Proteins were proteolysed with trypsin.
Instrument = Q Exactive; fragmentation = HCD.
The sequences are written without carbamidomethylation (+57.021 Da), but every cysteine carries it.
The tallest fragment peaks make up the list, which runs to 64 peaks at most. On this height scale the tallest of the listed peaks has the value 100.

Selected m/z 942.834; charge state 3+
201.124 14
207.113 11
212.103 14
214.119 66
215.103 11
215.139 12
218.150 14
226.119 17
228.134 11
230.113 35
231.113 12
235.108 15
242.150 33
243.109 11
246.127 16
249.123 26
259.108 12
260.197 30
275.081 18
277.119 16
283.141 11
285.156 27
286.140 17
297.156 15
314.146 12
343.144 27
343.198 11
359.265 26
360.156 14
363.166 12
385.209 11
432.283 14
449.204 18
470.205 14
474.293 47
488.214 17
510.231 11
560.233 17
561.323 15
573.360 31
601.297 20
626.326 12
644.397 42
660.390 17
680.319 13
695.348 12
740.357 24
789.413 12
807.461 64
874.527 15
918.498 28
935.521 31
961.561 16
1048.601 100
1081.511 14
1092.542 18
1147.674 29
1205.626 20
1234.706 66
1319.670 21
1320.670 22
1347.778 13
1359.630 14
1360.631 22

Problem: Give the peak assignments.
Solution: 201.124: internal-LS, 207.113: internal-YA-CO, 214.119: b2, 215.103: internal-VD, 228.134: internal-QV, 235.108: internal-YA, 242.150: internal-LQ, 243.109: internal-NQ, 260.197: y2, 275.081: internal-NC, 285.156: b3, 286.140: internal-AVD, 314.146: internal-ANQ, 359.265: y3, 363.166: internal-QYA, 385.209: internal-AVDV, 449.204: internal-YAVD, 474.293: y4, 510.231: b5-NH3, 573.360: y5, 626.326: b6, 644.397: y6, 740.357: b13++, 807.461: y7, 918.498: y8-NH3, 935.521: y8, 1048.601: y9, 1092.542: b10, 1147.674: y10, 1205.626: b11, 1234.706: y11, 1319.670: b12, 1320.670: b12 isotope, 1347.778: y12

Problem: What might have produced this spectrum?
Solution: NVANQVIHTDLNCLSVLQYAVDVLK
Conf.: 99%

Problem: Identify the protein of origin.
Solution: Carbonic anhydrase (can, B6ELE8), residues 65 to 89.

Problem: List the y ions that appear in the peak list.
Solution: y2, y3, y4, y5, y6, y7, y8, y9, y10, y11 and y12.

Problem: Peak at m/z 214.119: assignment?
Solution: The ion observed at m/z 214.119 is b2. It represents the first 2 residues (NV), charge 1+.